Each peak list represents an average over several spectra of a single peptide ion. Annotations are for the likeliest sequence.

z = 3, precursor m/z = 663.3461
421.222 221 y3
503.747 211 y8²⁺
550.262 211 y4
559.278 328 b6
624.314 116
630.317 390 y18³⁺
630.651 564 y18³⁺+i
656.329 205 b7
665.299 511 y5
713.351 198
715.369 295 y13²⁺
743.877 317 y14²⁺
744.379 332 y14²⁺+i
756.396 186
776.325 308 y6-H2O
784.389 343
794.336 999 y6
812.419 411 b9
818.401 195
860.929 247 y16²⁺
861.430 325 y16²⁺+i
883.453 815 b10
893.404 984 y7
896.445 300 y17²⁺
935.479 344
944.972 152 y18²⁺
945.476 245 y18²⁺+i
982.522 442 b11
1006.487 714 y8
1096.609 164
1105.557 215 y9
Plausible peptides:
  VPASFGPVGAVLVEN[+0.9840]EHHK [0.99]
Elemental formula: C90H138N24O27 | Calculated mass: 1987.0163 Da | Cleavages seen: 14 of 18 | Residues whose order the peaks leave open: S4-F5, V8-G9, H17-K19

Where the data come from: Taxonomy: Zea mays. Spectra were acquired by CID fragmentation.